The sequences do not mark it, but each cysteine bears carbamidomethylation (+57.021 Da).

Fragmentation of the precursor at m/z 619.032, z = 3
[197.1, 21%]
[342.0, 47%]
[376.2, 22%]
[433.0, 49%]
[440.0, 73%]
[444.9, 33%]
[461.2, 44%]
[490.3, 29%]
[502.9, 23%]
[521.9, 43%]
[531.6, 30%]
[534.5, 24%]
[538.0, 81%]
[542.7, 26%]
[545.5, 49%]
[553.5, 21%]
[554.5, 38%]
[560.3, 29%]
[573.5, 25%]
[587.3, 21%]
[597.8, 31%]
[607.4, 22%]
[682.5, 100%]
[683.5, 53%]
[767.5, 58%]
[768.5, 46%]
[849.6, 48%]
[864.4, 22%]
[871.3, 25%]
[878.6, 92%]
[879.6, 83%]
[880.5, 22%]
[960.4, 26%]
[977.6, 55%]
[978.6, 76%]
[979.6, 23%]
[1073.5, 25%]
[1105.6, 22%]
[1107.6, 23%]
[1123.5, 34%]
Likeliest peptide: IGDRDPIPLPVPSLLPR, 0.90
Modifications: none; Elemental formula: C85H143N23O23; Explained intensity: 42%; Backbone bonds with an ion: 6 of 16; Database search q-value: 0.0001; Organism: Homo sapiens; Neutral mass: 1854.074 Da; Residues whose order the peaks leave open: G2-I7, P12-R17
Interpreted peaks:
m/z 682.5: y(6)
m/z 342.0: y(6)++
m/z 878.6: y(8)
m/z 440.0: y(8)++
m/z 871.3: y(16)++
m/z 767.5: b(7)
m/z 864.4: b(8)
m/z 433.0: b(8)++
m/z 977.6: b(9)
m/z 538.0: b(10)++
m/z 587.3: b(11)++
m/z 683.5: y(6) iso1

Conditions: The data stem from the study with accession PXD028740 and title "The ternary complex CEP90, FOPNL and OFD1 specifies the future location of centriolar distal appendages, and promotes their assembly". Species of origin: Homo sapiens. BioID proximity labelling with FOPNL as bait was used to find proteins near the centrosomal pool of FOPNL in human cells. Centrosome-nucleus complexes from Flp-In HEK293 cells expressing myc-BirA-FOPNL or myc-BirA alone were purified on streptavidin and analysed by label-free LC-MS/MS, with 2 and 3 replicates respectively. Experimental condition: strain: HEK293 Flp-In T-REx; material: centrosome-nucleus complexes; extract: streptavidin pull-down (BioID). The peptides result from digestion with trypsin. The fragmentation method was CID, and the measurements were made on Orbitrap Fusion. Fragment m/z values are accurate only to about 0.5.